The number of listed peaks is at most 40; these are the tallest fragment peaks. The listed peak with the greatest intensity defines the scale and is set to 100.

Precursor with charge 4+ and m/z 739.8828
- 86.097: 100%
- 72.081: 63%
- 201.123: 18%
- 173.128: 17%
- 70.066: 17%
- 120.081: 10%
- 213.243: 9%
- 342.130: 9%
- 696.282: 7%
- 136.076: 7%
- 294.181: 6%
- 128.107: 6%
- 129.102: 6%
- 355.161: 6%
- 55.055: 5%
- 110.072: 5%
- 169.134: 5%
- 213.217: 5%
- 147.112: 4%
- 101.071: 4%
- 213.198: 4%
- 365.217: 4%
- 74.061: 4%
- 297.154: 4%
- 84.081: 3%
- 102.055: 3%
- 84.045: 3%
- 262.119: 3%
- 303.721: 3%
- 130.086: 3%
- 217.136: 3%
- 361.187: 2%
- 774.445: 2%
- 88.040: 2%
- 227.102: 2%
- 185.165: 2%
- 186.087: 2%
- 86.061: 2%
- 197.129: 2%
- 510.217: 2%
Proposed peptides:
#1 VTPEDPAADLVGGFELAHLSYPAQLAFK (confidence 60%)
Neutral mass: 2955.502 Da
Matched peaks: 147.112 (y1); 74.061 (y1 2+); 294.181 (y2); 365.217 (y3); 774.445 (y7); 201.123 (b2); 129.102 (y1-H2O); 130.086 (y1-NH3); 173.128 (a2); 227.102 (int(PE)); 262.119 (int(GGF)); 297.154 (int(PAQ)); 342.130 (int(PED)); 355.161 (int(DPAA)); 361.187 (int(VGGF)); 510.217 (int(PEDPA)); 70.066 (Imm-P); 72.081 (Imm-V); 84.045 (Imm-E-H2O); 84.081 (Imm-K-NH3); 86.097 (Imm-L/I); 88.040 (Imm-D); 101.071 (Imm-Q); 102.055 (Imm-E); 110.072 (Imm-H); 120.081 (Imm-F); 136.076 (Imm-Y)

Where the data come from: Organism of origin: Fructobacillus tropaeoli. The sample: strain: CRL 2034; material: cell-free extract; medium: MRSf; time: 24 h growth; extract: size-exclusion chromatography selenium peak fraction, trypsin digest. Digestion: trypsin. Instrument = Q Exactive HF; fragmentation = HCD.